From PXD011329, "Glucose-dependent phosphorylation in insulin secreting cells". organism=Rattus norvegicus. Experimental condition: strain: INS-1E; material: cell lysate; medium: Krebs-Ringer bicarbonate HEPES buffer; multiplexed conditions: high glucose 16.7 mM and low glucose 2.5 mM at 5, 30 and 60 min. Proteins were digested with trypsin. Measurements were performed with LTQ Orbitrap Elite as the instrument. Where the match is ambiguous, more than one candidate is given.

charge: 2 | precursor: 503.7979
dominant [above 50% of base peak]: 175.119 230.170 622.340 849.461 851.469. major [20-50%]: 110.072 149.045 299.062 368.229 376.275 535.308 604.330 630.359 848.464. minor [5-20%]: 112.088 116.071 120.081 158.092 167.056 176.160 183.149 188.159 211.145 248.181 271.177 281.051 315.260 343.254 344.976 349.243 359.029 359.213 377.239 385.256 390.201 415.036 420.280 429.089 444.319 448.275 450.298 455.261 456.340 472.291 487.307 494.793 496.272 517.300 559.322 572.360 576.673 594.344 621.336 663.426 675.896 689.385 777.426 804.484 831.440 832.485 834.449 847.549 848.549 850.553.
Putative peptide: [TMT6plex]-FASSPLR
Match probability: 98%
Alternative assignments: none
Modifications: a TMT 6/10/11-plex tag on the N-terminus | Elemental formula: C43[13C]4H76N11[15N]O12 | Monoisotopic mass: 1005.5810 Da | Precursor error: +0.2 ppm | Cleavages seen: 5 of 6 | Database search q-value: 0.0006 | Organism: Rattus norvegicus | Measured neutral mass: 1005.581 Da | Residues whose order the peaks leave open: P5-L6
Marked peaks: {"230.170": "cleaved tag", "175.119": "y1", "622.340": "b4", "368.229": "y3-17", "604.330": "b4-18", "535.308": "b3", "630.359": "y6", "377.239": "b1", "158.092": "y1-17", "448.275": "b2", "594.344": "a4", "349.243": "a1", "804.484": "a6", "472.291": "y4", "385.256": "y3", "271.177": "y2-17", "832.485": "b6", "559.322": "y5", "517.300": "b3-18", "112.088": "imm(R-17)", "120.081": "imm(F)", "494.793": "precursor-18^2", "420.280": "a2", "455.261": "y4-17"}